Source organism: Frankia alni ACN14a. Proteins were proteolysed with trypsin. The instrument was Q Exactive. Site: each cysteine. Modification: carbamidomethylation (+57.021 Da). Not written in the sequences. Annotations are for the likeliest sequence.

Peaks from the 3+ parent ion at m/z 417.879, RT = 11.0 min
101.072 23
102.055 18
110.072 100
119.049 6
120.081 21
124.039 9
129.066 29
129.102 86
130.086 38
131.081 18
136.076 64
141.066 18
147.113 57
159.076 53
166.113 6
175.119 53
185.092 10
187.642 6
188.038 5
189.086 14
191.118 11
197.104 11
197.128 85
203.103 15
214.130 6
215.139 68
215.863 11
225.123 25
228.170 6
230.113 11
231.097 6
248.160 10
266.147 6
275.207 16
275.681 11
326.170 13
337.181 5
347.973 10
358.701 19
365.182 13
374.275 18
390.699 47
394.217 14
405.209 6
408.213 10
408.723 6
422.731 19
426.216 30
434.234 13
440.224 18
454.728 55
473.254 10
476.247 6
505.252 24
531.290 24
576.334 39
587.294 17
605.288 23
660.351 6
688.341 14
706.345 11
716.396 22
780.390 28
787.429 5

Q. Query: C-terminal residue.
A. Lysine (K).

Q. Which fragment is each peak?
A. a1 at 102.055; y1-H2O at 129.102; y1-NH3 at 130.086; y1 at 147.113; y3²⁺ at 187.642; a2 at 215.139; b2-H2O at 225.123; int TGA at 230.113; y2 at 275.207; b3-H2O at 326.170; y7-CH4SO²⁺ at 358.701; y3 at 374.275; y7²⁺ at 390.699; y8-CH4SO²⁺ at 394.217; y9-CH4SO²⁺ at 422.731; y8²⁺ at 426.216; y9²⁺ at 454.728; y10-CH4SO²⁺ at 473.254; y10²⁺ at 505.252; y5 at 576.334; y6-NH3 at 706.345; y7-CH4SO at 716.396; y7 at 780.390; y8-CH4SO at 787.429

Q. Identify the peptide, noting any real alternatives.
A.
#1 ELTGAGM[+15.9949]SDVKK: 99%

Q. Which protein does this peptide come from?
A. Elongation factor Ts (tsf, Q0RDQ5), residues 14 to 25.

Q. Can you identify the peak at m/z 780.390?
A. m/z 780.390: y7, the last 7 residues (GMSDVKK), charge 1+.